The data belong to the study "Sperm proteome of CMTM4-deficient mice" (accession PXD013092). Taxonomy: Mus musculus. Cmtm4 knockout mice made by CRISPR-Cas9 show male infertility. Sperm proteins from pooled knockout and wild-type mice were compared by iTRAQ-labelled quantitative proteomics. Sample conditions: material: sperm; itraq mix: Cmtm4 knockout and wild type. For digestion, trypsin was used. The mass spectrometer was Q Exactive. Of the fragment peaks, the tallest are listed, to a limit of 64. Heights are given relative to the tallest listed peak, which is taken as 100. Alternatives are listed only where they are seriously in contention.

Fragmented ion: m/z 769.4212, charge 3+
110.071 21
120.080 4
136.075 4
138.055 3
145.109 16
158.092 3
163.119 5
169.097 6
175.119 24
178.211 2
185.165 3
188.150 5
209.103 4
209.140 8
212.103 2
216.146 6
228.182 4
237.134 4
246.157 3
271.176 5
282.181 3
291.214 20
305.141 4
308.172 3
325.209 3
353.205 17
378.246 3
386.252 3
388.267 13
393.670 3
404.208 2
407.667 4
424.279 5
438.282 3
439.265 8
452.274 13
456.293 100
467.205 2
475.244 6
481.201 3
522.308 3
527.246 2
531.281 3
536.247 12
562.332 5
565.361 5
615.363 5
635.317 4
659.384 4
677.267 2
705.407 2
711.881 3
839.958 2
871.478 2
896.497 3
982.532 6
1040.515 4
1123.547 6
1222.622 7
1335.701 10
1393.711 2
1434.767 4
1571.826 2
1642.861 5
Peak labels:
- imm(H), 110.07
- intact tag, 145.11
- y1-NH3, 158.09
- int(PA), 169.10
- y1, 175.12
- a1, 188.15
- int(HV-CO), 209.14
- int(PN), 212.10
- b1, 216.15
- int(HV), 237.13
- y2-NH3, 271.18
- int(PAL), 282.18
- a2, 325.21
- b2, 353.21
- a3, 424.28
- y4-H2O, 438.28
- y4-NH3, 439.27
- b3, 452.27
- y4, 456.29
- int(PNSID), 527.25
- b4, 565.36
- y9, 982.53
- y12-H2O, 1335.70
Possible sequences:
* [+144.1021]-AHVIVM[+15.9949]AATNRPNSIDPALR, fairly confident, 90%
PTMs: an iTRAQ 4-plex tag on the N-terminus and oxidation on M6 | Calculated monoisotopic mass: 2305.2447 Da | Share of listed intensity explained: 60% | Bonds covered: 7 of 19 | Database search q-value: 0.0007 | From protein: Transitional endoplasmic reticulum ATPase (Vcp, Q01853) | Location: 339-358 | Species: Mus musculus | Observed mass: 2305.242 Da | Order not shown by the fragments: V5-R11, P12-D16, P17-L19